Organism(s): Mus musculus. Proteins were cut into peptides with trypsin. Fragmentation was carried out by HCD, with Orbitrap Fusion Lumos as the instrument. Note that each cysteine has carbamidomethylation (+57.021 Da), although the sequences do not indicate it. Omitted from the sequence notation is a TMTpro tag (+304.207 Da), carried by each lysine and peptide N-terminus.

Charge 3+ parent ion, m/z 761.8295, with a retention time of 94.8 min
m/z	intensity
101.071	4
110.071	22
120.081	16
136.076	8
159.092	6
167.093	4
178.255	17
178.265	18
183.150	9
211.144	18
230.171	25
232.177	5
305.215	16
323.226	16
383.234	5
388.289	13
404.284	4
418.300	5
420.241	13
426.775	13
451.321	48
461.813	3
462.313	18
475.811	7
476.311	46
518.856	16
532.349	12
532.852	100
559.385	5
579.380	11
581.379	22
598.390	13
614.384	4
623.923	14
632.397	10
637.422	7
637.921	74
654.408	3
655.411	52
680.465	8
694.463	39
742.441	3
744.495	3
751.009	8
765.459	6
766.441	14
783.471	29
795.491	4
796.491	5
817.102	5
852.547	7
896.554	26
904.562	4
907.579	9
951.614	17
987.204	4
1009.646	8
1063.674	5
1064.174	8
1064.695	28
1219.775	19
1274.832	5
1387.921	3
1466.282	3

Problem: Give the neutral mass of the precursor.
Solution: That works out to 2282.467 Da: (m/z − 1.00728) × 3.

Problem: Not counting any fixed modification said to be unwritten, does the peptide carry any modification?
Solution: No reportable modification.

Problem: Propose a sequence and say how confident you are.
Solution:
* DKVIPLIIQGFK [99%]

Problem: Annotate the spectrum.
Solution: y1 +K 451.321; y2 +F 598.390; y3 +G 655.411; y4 +Q 783.471; y5 +I 896.554; y6 +I 1009.646; y8 +PL 1219.775; b1 +D 420.241; b2 +K 852.547; b2²⁺ 426.775; b3 +V 951.614; b3²⁺ 476.311; b4 +I 1064.695; b4²⁺ 532.852; b5²⁺ +P 581.379; b6 +L 1274.832; b6²⁺ 637.921; b7 +I 1387.921; b7²⁺ 694.463; b8²⁺ +I 751.009; y4-H2O 765.459; y4-NH3 766.441; internal IP-CO 183.150; internal IP 211.144; imm(Q) 101.071; imm(F) 120.081; cleaved tag 305.215

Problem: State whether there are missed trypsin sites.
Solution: The number of missed sites is 1: after K2.

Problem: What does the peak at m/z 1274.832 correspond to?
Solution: m/z 1274.832 = b6; the first 6 residues (DKVIPL), charge 1+.

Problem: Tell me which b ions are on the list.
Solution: b1, b2, b3, b4, b5, b6, b7 and b8.